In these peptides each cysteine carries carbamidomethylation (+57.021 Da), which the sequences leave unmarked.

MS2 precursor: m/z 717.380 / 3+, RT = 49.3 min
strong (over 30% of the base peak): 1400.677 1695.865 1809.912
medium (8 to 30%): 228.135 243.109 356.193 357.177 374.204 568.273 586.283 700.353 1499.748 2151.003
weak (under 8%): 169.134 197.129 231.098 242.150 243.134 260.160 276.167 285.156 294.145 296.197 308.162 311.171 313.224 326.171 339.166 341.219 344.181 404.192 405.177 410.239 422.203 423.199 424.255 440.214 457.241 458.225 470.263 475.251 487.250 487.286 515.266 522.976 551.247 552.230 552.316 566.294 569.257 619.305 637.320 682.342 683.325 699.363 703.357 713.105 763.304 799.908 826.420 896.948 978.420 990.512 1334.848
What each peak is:
1695.865,y16
1809.912,y17
1400.677,y13
228.135,b3
356.193,int(AGIN)
1499.748,y14
424.255,int(INPV)
313.224,a4
552.316,b6
242.150,int(AGI)
296.197,int(PVV)
197.129,int(PV)
799.908,y15^2+
169.134,int(PV-CO)
311.171,int(NPV)
231.098,int(ET)
341.219,b4
410.239,int(NPVV)
990.512,y19^2+
896.948,y17-NH3^2+
276.167,y2
285.156,int(GIN)
Peptide: VAGINPVVPGETSAEARPETR - very likely, 90%
Formula: C91H152N28O32; Intensity explained: 57%; Backbone bonds with an ion: 8 of 20; Protein match: Autophagy-related protein 2 homolog A (ATG2A, Q2TAZ0); Residues whose order the peaks leave open: V1-A2, P9-E19, T20-R21

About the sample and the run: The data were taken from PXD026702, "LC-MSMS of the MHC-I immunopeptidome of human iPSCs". Derived from Homo sapiens. No protease was added before measurement. These spectra were measured on Q Exactive HF.